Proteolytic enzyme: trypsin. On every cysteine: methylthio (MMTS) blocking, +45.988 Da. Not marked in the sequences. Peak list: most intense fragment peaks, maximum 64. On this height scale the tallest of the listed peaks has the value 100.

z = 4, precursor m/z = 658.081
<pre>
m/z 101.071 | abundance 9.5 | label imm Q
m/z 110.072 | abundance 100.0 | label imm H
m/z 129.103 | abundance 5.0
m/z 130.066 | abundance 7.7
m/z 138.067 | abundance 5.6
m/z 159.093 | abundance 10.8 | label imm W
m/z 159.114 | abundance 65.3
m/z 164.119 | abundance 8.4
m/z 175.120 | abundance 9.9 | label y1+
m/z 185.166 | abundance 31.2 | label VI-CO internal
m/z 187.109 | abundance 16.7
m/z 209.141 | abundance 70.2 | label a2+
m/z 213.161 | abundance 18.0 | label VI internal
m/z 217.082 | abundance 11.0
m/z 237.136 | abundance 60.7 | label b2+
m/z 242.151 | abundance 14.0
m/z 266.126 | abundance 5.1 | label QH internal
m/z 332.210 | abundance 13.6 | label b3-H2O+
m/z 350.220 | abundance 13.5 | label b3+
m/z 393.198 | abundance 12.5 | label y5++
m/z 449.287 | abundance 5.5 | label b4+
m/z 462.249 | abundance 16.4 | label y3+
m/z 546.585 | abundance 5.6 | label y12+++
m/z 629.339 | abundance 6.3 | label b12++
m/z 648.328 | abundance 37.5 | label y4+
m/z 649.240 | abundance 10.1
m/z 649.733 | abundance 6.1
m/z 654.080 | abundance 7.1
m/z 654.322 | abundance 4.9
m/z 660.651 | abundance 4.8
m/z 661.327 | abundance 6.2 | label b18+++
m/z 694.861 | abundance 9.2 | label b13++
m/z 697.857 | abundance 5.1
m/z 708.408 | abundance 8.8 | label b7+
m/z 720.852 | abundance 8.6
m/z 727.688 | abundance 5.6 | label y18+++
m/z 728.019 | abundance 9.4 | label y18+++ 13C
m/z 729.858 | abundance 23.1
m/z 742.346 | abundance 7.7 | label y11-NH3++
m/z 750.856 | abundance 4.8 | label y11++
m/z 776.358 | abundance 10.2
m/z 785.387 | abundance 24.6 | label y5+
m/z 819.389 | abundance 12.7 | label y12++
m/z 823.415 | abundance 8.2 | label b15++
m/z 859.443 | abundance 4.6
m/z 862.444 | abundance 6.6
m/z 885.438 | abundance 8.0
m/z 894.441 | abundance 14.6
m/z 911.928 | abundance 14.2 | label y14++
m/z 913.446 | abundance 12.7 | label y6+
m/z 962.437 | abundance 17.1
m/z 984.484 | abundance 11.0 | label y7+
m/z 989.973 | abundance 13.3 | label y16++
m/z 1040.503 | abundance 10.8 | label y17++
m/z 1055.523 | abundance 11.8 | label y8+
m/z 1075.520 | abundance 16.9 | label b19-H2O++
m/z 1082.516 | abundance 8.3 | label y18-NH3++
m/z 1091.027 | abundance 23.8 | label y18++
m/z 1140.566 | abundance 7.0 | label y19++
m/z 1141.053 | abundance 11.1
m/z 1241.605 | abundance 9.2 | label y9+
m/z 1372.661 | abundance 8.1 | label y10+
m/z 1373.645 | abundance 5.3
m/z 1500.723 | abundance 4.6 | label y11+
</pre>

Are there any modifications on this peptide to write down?
None to report.

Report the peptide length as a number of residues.
Residues: 22.

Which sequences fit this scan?
- HVIVTTGVGQHQMWAAQHWTWR (confident)

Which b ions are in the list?
b2, b3, b4, b7, b12, b13, b15 and b18.

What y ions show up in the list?
y1, y3, y4, y5, y6, y7, y8, y9, y10, y11, y12, y14, y16, y17, y18 and y19.

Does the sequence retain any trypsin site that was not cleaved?
It has none.

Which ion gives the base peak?
The ion imm H gives the peak at m/z 110.072; it corresponds to the immonium ion of histidine.